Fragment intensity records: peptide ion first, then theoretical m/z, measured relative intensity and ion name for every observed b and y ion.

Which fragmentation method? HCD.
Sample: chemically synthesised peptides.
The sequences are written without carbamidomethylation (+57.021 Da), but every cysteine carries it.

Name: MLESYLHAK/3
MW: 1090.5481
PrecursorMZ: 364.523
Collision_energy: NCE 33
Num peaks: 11
147.113 48 y1
178.108 4 y3++
218.150 38 y2
245.132 10 b2
316.182 2 y5++
355.209 100 y3
359.698 3 y6++
468.293 43 y4
631.356 16 y5
718.388 31 y6
847.431 13 y7

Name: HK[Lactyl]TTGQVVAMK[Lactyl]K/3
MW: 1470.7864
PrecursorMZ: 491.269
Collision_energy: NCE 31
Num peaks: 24
147.113 26 y1
270.642 1 b4++
275.157 4 y4++
299.153 6 b5++
324.691 6 y5++
338.182 30 b2
347.229 36 y2
363.182 22 b6++
374.225 1 y6++
412.717 10 b7++
439.230 5 b3
462.251 4 b8++
478.269 45 y3
540.278 10 b4
549.307 100 y4
563.290 1 b10++
597.299 24 b5
648.375 81 y5
667.871 1 y11++
725.358 98 b6
747.443 15 y6
824.426 51 b7
875.502 2 y7
932.523 1 y8

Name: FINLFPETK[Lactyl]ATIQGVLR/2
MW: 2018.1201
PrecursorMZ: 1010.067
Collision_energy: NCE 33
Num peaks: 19
175.119 4 y1
261.160 12 b2
288.203 3 y2
375.203 55 b3
444.293 3 y4
488.287 9 b4
572.352 3 y5
635.355 2 b5
685.436 2 y6
692.893 4 y12++
766.428 1 y13++
786.483 5 y7
857.520 6 y8
1057.636 4 y9
1158.684 8 y10
1287.727 3 y11
1384.779 100 y12
1531.848 16 y13
1644.932 2 y14

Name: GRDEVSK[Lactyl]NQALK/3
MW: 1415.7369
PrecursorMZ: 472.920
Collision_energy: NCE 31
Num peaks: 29
147.113 76 y1
214.130 6 b2
229.603 4 b4++
230.150 1 y4++
260.197 26 y2
279.138 7 b5++
287.171 2 y5++
322.654 8 b6++
329.157 9 b3
331.234 22 y3
387.229 18 y6++
422.712 5 b7++
430.745 14 y7++
458.199 100 b4
459.293 14 y4
479.733 3 b8++
480.280 1 y8++
543.762 8 b9++
557.268 73 b5
573.336 94 y5
579.281 5 b10++
635.823 4 b11++
644.300 26 b6
773.452 36 y6
844.416 8 b7
860.484 34 y7
958.459 5 b8
1086.517 1 b9
1157.555 4 b10